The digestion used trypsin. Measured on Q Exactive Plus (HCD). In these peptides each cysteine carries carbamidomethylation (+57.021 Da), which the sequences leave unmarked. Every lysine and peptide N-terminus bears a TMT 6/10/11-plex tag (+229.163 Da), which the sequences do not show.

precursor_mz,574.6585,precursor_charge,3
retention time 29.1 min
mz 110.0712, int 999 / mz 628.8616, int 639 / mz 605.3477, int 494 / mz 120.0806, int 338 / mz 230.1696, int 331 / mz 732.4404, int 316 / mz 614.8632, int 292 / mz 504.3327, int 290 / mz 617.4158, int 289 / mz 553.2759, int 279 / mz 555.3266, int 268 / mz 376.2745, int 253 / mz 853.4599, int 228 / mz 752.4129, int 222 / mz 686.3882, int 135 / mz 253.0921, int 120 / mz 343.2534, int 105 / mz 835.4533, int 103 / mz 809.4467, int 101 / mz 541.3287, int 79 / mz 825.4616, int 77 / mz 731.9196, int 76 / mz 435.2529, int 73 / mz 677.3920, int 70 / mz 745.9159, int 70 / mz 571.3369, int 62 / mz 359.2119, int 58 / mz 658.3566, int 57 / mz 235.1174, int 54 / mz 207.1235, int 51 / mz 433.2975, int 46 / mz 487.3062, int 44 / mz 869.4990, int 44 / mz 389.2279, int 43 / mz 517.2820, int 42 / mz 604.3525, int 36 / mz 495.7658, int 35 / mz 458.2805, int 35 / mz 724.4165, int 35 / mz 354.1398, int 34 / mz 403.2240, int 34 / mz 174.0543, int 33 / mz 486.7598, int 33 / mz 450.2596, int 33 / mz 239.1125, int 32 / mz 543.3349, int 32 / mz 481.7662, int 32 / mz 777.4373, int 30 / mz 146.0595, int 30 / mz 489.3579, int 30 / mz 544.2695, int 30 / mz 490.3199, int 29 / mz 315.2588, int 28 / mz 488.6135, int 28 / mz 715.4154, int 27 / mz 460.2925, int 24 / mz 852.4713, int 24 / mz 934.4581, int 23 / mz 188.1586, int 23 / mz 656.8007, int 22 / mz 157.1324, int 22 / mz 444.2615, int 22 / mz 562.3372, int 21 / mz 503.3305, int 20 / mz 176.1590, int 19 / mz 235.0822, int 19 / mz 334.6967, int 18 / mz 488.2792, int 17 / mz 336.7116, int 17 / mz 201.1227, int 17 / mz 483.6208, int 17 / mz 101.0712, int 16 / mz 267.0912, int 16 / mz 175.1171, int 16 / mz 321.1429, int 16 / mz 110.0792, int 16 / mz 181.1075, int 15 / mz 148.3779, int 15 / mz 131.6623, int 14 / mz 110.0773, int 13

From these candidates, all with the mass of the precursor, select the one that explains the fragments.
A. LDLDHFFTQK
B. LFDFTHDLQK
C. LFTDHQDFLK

Choice B (LFDFTHDLQK). The b and y ions that match come to 6 for A, 13 for B and 4 for C.

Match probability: 99%
Assignments:
101.0712 → Q immonium
110.0712 → H immonium
120.0806 → F immonium
230.1696 → cleaved tag
239.1125 → int(TH)
253.0921 → int(HD)
315.2588 → a1
343.2534 → b1
354.1398 → int(THD)
376.2745 → y1
435.2529 → y5 2+
486.7598 → b6-H2O 2+
487.3062 → y2-NH3
490.3199 → b2
495.7658 → b6 2+
504.3327 → y2
544.2695 → b7-H2O 2+
553.2759 → b7 2+
605.3477 → b3
617.4158 → y3
715.4154 → y4-NH3
724.4165 → a4
732.4404 → y4
752.4129 → b4
825.4616 → a5
835.4533 → b5-H2O
852.4713 → y5-NH3
853.4599 → b5
869.4990 → y5